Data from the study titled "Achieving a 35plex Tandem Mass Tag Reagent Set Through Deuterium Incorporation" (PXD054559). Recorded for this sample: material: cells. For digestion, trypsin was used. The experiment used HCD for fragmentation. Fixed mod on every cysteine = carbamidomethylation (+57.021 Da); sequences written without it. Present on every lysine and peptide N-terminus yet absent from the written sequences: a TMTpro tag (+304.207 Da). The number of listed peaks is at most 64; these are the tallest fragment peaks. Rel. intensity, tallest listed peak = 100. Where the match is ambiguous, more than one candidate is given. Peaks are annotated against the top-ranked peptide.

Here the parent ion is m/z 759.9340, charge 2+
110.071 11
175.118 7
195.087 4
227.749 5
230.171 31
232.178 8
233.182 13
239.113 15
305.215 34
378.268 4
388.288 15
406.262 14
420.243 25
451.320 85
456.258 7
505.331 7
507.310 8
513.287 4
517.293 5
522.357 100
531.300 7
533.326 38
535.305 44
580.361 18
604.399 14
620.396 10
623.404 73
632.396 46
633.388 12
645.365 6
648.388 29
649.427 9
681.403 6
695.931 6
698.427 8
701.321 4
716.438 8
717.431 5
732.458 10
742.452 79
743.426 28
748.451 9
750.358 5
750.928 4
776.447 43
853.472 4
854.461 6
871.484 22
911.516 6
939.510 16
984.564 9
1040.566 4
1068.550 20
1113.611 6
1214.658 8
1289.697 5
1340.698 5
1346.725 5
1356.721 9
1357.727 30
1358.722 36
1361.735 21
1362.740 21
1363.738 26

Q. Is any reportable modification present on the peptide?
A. The answer is no.

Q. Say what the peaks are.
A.
* 451.320 = y1
* 580.361 = y2
* 743.426 = y3
* 871.484 = y4
* 984.564 = y5
* 1113.611 = y6
* 406.262 = b1
* 535.305 = b2
* 648.388 = b3
* 776.447 = b4
* 939.510 = b5
* 1068.550 = b6
* 853.472 = y4-H2O
* 854.461 = y4-NH3
* 517.293 = b2-H2O
* 378.268 = a1
* 507.310 = a2
* 620.396 = a3
* 748.451 = a4
* 911.516 = a5
* 750.928 = precursor-H2O++
* 305.215 = whole tag

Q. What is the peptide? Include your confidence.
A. TEIQYEK [high]

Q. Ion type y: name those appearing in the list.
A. y1, y2, y3, y4, y5 and y6.

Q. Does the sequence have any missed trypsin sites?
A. No site was missed.

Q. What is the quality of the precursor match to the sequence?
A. A theoretical m/z of 759.9366 puts the error at -3.4 ppm.